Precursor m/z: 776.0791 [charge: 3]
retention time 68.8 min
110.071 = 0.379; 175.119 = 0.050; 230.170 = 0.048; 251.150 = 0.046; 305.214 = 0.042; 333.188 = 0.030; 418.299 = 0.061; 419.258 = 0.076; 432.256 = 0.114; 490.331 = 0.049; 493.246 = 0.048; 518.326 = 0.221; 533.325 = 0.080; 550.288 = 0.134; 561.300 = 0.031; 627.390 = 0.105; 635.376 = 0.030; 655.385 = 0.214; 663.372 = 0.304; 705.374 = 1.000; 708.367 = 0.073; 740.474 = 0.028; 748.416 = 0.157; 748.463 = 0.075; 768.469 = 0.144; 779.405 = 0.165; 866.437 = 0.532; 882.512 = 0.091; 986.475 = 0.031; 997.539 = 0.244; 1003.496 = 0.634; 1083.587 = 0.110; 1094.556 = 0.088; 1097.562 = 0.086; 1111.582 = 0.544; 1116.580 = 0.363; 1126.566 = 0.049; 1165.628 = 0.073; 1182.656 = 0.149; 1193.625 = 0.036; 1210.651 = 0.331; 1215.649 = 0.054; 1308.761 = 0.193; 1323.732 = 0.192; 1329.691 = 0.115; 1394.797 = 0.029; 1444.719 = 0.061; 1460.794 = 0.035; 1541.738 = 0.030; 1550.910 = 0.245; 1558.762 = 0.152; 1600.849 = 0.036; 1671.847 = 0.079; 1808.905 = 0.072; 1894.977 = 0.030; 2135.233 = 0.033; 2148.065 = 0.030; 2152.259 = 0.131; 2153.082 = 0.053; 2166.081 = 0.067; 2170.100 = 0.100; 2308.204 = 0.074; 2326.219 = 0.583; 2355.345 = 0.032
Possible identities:
1. (tmtpro)-NVHINDNVLHSAFEVGTR, probability 0.99
Modifications: a TMTpro tag on the N-terminus; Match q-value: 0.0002; Protein: GDP-L-fucose synthase (Gfus, G3V762); Observed mass: 2325.215 Da; Residues the ladder does not order: G16-T17
Peak identities:
175.119: y1
333.188: y3
432.256: y4
561.300: y5
708.367: y6
779.405: y7
866.437: y8
1003.496: y9
1116.580: y10
1215.649: y11
1329.691: y12
1444.719: y13
1558.762: y14
1671.847: y15
1808.905: y16
419.258: b1
518.326: b2
655.385: b3
768.469: b4
882.512: b5
997.539: b6
1111.582: b7
1210.651: b8
1323.732: b9
1460.794: b10
1894.977: b14
986.475: y9-NH3
493.246: y9-H2O++
1541.738: y14-NH3
1094.556: b7-NH3
1193.625: b8-NH3
1600.849: b12-H2O
490.331: a2
627.390: a3
740.474: a4
1083.587: a7
1182.656: a8
2326.219: precursor
251.150: internal HI
110.071: H immonium
305.214: intact tag

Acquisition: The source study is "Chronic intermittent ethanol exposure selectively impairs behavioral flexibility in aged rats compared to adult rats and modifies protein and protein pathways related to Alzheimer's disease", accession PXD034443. Species: Rattus norvegicus. The sample: material: hippocampus; time: young adult (8 weeks old at start); tmt mix: ethanol gavage and water gavage rats; fraction: 1. Digested with trypsin. Tandem mass spectra were obtained on Q Exactive HF.